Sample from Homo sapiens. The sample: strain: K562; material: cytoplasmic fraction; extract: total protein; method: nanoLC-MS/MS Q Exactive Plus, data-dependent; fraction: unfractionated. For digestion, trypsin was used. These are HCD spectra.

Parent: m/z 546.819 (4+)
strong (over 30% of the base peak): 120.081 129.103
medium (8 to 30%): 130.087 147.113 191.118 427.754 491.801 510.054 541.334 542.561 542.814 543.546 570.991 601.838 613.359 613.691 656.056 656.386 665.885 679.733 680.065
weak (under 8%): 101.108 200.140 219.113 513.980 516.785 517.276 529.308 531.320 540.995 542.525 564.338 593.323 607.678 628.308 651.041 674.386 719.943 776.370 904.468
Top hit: FAKKHNKKGLKKMQANNAK
Match confidence: 0.99
Alternatives: -
Monoisotopic mass: 2183.2473 Da
Ions assigned: y1-H2O (129.103), imm(F) (120.081), y17+++ iso1 (656.386), y18+++ iso1 (680.065), precursor-NH3++++ (542.561), precursor-NH3++++ iso1 (542.814), a2 (191.118), y11++ (601.838), y12++ (665.885), y1 (147.113), y17+++ (656.056), y1-NH3 (130.087), y16+++ iso1 (613.691), b7++ (427.754), y18+++ (679.733), y18++++ (510.054), b8++ (491.801), y16+++ (613.359), b13+++ (513.980), y7 (776.370), imm(K) (101.108), b2 (219.113), y5 (517.276), y2-H2O (200.140), y11-NH3++ (593.323), y9++ (516.785), y8 (904.468), y6-NH3 (628.308)